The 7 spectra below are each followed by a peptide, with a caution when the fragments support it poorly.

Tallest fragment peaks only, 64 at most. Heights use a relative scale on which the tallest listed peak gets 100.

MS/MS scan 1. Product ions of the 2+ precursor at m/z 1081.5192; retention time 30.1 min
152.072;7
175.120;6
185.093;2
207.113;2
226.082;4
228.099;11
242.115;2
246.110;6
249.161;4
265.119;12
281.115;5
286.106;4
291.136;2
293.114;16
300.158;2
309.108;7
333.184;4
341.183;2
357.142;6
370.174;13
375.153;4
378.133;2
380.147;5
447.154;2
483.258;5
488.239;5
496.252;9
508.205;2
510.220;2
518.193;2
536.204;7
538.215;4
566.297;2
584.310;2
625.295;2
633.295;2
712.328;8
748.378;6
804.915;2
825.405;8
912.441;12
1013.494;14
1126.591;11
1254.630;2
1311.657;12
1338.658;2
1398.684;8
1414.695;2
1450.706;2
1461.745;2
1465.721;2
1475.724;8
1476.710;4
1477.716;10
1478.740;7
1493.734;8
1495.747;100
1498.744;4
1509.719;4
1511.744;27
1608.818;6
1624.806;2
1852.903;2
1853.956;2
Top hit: no reliable match

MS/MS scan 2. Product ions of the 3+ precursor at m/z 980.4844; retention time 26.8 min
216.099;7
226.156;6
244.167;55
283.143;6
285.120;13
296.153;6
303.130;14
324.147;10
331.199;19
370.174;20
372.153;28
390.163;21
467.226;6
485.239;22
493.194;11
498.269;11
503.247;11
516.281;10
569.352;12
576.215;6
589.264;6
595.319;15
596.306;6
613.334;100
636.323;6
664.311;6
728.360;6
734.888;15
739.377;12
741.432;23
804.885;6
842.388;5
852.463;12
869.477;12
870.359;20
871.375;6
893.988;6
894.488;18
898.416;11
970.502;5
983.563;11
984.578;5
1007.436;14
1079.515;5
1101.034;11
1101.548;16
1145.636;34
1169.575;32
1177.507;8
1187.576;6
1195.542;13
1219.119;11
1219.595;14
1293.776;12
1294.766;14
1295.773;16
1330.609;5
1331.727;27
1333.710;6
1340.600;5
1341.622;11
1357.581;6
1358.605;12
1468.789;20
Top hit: SSQSLVHSNGNTYLNW[Dioxidation]YLQKAGQSPK (unlikely, 35%)
Annotation: 244.17 is y2; 331.20 is y3; 516.28 is y5; 1101.03 is y19^2; 1169.58 is y20^2; 1219.12 is y21^2; 303.13 is b3; 390.16 is b4; 503.25 is b5; 739.38 is b7; 226.16 is y2-H2O; 498.27 is y5-H2O; 285.12 is b3-H2O; 372.15 is b4-H2O; 485.24 is b5-H2O; 1195.54 is b12-NH3; 1358.61 is b13-NH3; 370.17 is GQSP internal

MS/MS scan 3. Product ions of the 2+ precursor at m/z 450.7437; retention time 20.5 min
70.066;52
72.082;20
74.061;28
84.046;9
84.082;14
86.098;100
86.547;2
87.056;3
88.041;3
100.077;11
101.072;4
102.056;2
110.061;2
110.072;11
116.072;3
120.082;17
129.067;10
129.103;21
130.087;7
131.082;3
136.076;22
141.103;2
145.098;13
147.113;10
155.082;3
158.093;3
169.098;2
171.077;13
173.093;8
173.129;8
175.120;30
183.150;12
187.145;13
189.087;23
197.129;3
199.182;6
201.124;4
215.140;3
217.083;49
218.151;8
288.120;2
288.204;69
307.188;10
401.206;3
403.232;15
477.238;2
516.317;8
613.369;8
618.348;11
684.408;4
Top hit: TDAPLN[Deamidated]IR (confident, 99%)
Annotation: 175.12 is y1; 288.20 is y2; 403.23 is y3; 516.32 is y4; 613.37 is y5; 307.19 is y5^2; 684.41 is y6; 217.08 is b2; 288.12 is b3; 158.09 is y1-NH3; 74.06 is a1; 189.09 is a2; 141.10 is AP-CO internal; 169.10 is AP internal; 70.07 is P immonium; 86.10 is L/I immonium; 88.04 is D immonium

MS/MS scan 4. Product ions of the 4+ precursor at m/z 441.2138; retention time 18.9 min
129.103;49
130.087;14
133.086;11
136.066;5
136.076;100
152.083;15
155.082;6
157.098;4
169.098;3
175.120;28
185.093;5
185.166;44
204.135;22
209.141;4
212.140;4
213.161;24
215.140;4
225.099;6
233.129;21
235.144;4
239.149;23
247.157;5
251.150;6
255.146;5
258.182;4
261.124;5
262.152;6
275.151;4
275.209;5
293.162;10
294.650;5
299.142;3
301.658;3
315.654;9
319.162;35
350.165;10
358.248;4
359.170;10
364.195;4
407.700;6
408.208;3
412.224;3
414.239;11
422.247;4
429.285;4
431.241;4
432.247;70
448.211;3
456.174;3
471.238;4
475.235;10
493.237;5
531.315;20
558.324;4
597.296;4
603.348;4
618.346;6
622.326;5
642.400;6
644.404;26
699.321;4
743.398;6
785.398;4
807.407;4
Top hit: [Acetyl]-HLAEHSPYYEAM[Oxidation]KK (likely, 80%)
Annotation: 275.21 is y2; 422.25 is y3; 622.33 is y5; 785.40 is y6; 293.16 is b2; 364.20 is b3; 493.24 is b4; 315.65 is b5^2; 359.17 is b6^2; 407.70 is b7^2; 129.10 is y1-H2O; 130.09 is y1-NH3; 258.18 is y2-NH3; 358.25 is y3-CH4SO; 429.29 is y4-CH4SO; 558.32 is y5-CH4SO; 275.15 is b2-H2O; 475.24 is b4-H2O; 699.32 is b6-H2O; 350.17 is b6-H2O^2; 152.08 is a1; 136.08 is Y immonium

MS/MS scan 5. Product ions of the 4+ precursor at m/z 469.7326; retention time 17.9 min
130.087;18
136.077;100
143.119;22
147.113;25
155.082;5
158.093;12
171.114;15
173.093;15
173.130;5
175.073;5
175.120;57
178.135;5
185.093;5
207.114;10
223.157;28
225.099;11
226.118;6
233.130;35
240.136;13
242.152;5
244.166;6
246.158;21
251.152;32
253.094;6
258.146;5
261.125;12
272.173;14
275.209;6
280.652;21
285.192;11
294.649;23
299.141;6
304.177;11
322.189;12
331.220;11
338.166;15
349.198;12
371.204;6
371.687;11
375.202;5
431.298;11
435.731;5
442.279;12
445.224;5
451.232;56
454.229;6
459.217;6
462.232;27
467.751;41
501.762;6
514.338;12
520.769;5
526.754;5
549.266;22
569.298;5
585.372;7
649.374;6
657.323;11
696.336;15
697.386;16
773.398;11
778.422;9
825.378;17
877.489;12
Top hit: HLAEHSPYYEAM[Oxidation]K[Formyl]KK (likely, 70%) or HLAEHSPYYEAM[Oxidation]KK[Formyl]K (unlikely, 20%)
The doubt is over which residue is modified.
Annotation under the best match: 147.11 is y1; 275.21 is y2; 431.30 is y3; 649.37 is y5; 778.42 is y6; 251.15 is b2; 322.19 is b3; 451.23 is b4; 226.12 is b4^2; 294.65 is b5^2; 338.17 is b6^2; 130.09 is y1-NH3; 514.34 is y4-CH4SO; 585.37 is y5-CH4SO; 304.18 is b3-H2O; 459.22 is b8-H2O^2; 223.16 is a2; 185.09 is SP internal; 225.10 is HS internal; 233.13 is PY-CO internal; 261.13 is PY internal; 285.19 is K[Formyl]K internal; 136.08 is Y immonium

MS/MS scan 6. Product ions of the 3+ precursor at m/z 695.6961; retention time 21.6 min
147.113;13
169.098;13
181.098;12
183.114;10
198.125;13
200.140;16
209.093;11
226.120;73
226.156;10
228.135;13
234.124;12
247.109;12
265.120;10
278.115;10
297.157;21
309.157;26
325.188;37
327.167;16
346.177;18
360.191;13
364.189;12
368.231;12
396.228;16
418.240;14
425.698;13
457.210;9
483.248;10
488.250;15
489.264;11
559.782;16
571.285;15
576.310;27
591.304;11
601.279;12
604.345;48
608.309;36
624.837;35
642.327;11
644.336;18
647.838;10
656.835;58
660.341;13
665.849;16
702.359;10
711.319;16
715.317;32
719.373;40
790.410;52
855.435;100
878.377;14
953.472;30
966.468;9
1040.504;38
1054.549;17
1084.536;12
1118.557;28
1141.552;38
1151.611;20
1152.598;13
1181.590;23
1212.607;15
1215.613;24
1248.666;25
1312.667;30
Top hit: APQVYTIPPPKEQM[Oxidation]AK[Formyl]DK (probable, 85%)
Annotation: 147.11 is y1; 489.26 is y4; 1118.56 is y9; 559.78 is y9^2; 1215.61 is y10; 608.31 is y10^2; 1312.67 is y11; 656.84 is y11^2; 169.10 is b2; 297.16 is b3; 396.23 is b4; 660.34 is b6; 1151.61 is y10-CH4SO; 576.31 is y10-CH4SO^2; 1248.67 is y11-CH4SO; 624.84 is y11-CH4SO^2; 647.84 is y11-H2O^2; 642.33 is b6-H2O; 790.41 is b14-NH3^2; 368.23 is a4; 325.19 is PQV internal; 346.18 is VYT-H2O internal; 364.19 is VYT internal; 488.25 is PQVY internal

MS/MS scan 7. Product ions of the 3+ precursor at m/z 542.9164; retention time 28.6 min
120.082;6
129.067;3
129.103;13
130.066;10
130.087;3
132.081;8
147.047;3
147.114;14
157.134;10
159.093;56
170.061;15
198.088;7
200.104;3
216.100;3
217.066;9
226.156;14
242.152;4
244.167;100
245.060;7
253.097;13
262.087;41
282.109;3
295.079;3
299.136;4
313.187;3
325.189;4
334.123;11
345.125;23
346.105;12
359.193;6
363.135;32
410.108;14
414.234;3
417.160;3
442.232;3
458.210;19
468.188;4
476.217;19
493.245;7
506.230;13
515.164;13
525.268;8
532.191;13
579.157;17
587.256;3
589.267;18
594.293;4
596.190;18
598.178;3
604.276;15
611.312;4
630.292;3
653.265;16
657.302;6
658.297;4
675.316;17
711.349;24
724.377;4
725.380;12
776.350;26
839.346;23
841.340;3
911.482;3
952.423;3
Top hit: M[Oxidation]NTLQAIWMM[Dioxidation]DPK (possible, 50%) or M[Oxidation]NTLQAIWM[Dioxidation]MDPK (possible, 40%)
The doubt is over which residue is modified.
Annotation under the best match: 147.11 is y1; 244.17 is y2; 359.19 is y3; 653.27 is y5; 839.35 is y6; 952.42 is y7; 262.09 is b2; 363.14 is b3; 476.22 is b4; 604.28 is b5; 675.32 is b6; 129.10 is y1-H2O; 130.09 is y1-NH3; 226.16 is y2-H2O; 198.09 is b2-CH4SO; 245.06 is b2-NH3; 299.14 is b3-CH4SO; 345.13 is b3-H2O; 346.11 is b3-NH3; 458.21 is b4-H2O; 587.26 is b5-NH3; 657.30 is b6-H2O; 200.10 is QA internal; 216.10 is NT internal; 242.15 is LQ internal; 295.08 is MM[Dioxidation] internal; 313.19 is LQA internal; 410.11 is MM[Dioxidation]D internal; 414.23 is TLQA internal; 596.19 is WMM[Dioxidation]D internal; 159.09 is W immonium

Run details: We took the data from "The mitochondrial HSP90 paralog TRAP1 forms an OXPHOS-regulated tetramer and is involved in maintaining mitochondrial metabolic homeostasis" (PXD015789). This one is from Homo sapiens. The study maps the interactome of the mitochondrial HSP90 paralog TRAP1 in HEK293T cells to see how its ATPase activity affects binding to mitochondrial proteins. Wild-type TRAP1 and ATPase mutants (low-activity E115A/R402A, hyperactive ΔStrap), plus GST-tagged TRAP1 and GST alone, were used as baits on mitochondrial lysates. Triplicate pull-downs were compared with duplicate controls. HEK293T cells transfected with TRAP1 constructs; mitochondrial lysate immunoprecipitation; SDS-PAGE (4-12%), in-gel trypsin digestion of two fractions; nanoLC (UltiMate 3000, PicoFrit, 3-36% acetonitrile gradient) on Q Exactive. The sample: strain: HEK293T; material: mitochondrial lysate pull-down; treatment: bait: TRAP1 wild type. Proteins were subjected to digestion with trypsin. The instrument was Q Exactive, and the fragmentation method was HCD.